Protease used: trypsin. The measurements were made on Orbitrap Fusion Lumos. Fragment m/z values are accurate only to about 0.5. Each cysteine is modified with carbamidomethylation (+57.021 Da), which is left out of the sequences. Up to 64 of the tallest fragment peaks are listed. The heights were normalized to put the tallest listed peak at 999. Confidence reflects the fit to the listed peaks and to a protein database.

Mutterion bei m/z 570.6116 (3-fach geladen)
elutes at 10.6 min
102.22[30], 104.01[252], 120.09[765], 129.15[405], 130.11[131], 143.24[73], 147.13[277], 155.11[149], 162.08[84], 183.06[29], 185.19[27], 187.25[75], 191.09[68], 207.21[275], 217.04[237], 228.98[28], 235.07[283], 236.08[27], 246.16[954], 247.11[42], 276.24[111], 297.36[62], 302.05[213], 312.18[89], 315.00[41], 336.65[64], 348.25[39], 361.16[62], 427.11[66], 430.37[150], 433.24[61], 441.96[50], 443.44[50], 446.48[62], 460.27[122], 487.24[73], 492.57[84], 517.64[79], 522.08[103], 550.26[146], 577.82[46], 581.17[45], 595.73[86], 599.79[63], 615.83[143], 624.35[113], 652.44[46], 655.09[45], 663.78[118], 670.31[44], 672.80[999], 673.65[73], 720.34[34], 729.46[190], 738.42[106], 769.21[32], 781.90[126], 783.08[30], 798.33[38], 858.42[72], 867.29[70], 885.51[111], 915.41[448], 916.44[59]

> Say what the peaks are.
147.13: y(1) +K
246.16: y(2) +V
361.16: y(3) +D
460.27: y(4) +V
336.65: y(6)++ +PD
729.46: y(7) +G
858.42: y(8) +E
915.41: y(9) +G
595.73: y(11)++ +FK
624.35: y(12)++ +G
672.80: y(13)++ +P
738.42: y(14)++ +M
492.57: y(14)+++
781.90: y(15)++ +S
235.07: b(2) +FS
129.15: y(1)-H2O
217.04: b(2)-H2O
104.01: immonium M
120.09: immonium F
916.44: y(9) 13C

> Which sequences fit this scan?
FSMPGFKGEGPDVDVK
Probability correct: 99%

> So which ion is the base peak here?
That peak, m/z 672.80, is y(13)++: the last 13 residues (PGFKGEGPDVDVK), charge 2+.

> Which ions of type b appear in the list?
b2.

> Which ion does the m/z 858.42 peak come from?
m/z 858.42 is identified as y(8), representing the last 8 residues (EGPDVDVK), charge 1+.

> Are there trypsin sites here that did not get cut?
missed=1; after K7.